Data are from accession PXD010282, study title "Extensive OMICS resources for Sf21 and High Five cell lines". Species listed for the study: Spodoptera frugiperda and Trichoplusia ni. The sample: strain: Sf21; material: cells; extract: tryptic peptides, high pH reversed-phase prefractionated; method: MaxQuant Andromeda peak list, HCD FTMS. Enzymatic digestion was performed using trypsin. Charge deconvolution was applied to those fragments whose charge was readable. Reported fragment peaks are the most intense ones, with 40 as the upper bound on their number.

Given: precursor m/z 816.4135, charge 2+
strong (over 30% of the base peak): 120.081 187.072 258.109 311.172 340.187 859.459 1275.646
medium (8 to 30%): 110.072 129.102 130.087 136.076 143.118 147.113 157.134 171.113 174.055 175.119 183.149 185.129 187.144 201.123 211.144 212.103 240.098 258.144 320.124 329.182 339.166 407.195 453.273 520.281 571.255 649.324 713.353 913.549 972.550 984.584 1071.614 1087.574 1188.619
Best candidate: EGAVSTDIPLELMEK
Certainty: high
Not ruled out: none
Monoisotopic mass: 1630.8124 Da
Matched intensity: 66%
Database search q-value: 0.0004
Peak assignments:
| m/z | ion |
|---|---|
| 129.10 | y1-18 |
| 130.09 | y1-17 |
| 143.12 | internal-AV-28 |
| 147.11 | y1 |
| 171.11 | internal-AV |
| 183.15 | internal-IP-28 |
| 187.07 | b2 |
| 211.14 | internal-IP |
| 240.10 | b3-18 |
| 258.11 | b3 |
| 258.14 | y2-18 |
| 339.17 | b4-18 |
| 340.19 | internal-PLE |
| 407.20 | y3 |
| 453.27 | internal-IPLE |
| 520.28 | y4 |
| 649.32 | y5 |
| 713.35 | internal-PLELME |
| 859.46 | y7 |
| 972.55 | y8 |
| 1087.57 | y9 |
| 1188.62 | y10 |
| 1275.65 | y11 |